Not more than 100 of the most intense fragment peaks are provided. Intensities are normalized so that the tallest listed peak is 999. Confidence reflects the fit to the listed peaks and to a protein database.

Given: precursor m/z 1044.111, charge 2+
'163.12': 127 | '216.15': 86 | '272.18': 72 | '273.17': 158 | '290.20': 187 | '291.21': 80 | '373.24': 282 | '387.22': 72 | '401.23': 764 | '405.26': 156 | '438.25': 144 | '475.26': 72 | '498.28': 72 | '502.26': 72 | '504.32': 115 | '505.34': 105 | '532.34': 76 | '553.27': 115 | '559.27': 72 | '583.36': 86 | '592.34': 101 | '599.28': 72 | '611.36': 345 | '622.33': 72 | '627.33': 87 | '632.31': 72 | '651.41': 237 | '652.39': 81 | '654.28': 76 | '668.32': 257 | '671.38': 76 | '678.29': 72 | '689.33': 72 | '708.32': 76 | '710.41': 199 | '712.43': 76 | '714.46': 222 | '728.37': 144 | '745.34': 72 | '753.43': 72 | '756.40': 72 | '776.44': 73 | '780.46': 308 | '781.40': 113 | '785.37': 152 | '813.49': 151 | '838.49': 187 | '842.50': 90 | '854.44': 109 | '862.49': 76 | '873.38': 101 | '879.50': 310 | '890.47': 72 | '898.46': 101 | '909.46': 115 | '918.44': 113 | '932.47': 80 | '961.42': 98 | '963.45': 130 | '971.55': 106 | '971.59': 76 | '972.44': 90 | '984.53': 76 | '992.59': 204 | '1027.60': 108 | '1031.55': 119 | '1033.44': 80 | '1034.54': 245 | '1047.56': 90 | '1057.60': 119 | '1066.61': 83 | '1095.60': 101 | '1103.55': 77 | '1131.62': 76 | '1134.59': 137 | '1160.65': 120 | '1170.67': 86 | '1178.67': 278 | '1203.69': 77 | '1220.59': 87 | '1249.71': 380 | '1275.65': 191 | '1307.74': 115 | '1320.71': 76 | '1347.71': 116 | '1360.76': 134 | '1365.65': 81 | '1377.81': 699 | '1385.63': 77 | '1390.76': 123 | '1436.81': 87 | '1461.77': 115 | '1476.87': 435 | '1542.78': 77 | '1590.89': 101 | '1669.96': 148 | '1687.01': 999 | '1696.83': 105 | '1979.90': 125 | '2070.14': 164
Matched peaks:
| m/z | ion |
|---|---|
| 216.15 | b1 |
| 273.17 | b2 |
| 373.24 | a3 |
| 401.23 | b3 |
| 498.28 | b4 |
| 611.36 | b5 |
| 651.41 | y4 |
| 780.46 | y5 |
| 838.49 | b7 |
| 862.49 | y6-NH3 |
| 879.50 | y6 |
| 992.59 | y7 |
| 1095.60 | b9 |
| 1160.65 | y8-H2O |
| 1178.67 | y8 |
| 1249.71 | y9 |
| 1307.74 | b11 |
| 1360.76 | y10-NH3 |
| 1436.81 | b12 |
| 1476.87 | y11 |
| 1669.96 | y13-NH3 |
| 1687.01 | y13 |
Rank 1: (+144.10)-AGQPLVQAWIVEFGK(+144.10)R 99%
Molecular formula: C92[13C]6H155N25[15N]2O23; Theoretical neutral mass: 2086.1931 Da; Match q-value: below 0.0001; Source protein: Heterodisulfide reductase subunit C (DN052_09110, A0A2W1KDP0); Protein positions: 177-192; Observed mass: 2086.207 Da; Order taken from the database: V6-Q7, F13-R16

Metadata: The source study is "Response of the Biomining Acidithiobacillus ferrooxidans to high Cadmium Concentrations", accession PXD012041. The sample derives from Acidithiobacillus ferrooxidans ATCC 53993. The sample: strain: ATCC 53993; material: cells; itraq mix: control (114), adapted to 100 mM CdSO4 (115), 60 min shock in 75 mM CdSO4 (116). Enzymatic digestion was performed using trypsin. MS used: TripleTOF 5600.